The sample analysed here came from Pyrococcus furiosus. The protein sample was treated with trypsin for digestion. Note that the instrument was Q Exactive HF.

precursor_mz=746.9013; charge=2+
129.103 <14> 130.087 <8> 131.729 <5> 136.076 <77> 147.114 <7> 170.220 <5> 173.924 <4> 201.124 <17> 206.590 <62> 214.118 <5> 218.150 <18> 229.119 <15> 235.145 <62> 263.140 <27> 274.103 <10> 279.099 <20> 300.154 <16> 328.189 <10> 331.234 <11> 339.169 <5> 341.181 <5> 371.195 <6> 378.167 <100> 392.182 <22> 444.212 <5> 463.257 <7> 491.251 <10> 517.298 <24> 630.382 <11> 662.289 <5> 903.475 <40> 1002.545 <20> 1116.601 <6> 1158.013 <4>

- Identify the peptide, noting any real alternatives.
  VYDLVSADIGELAK
Chance of being right: 0.99

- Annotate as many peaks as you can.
  y1+ 147.114
y2+ 218.150
y3+ 331.234
y5+ 517.298
y6+ 630.382
y9+ 903.475
y10+ 1002.545
b2+ 263.140
b3+ 378.167
b4+ 491.251
y1-H2O+ 129.103
y1-NH3+ 130.087
y2-NH3+ 201.124
a2+ 235.145
a4+ 463.257
int DL 229.119
int SAD 274.103
int YD 279.099
int ADI 300.154
int DLV 328.189
int GELA 371.195
int YDL 392.182
Y immonium 136.076

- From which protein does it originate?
  MBL fold hydrolase (PFDSM3638_03460, A0A5C0XNM5), residues 279 to 292.

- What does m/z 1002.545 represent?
  m/z 1002.545 is y10+: the last 10 residues (VSADIGELAK), charge 1+.

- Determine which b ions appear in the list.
  b2, b3 and b4.

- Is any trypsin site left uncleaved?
  No.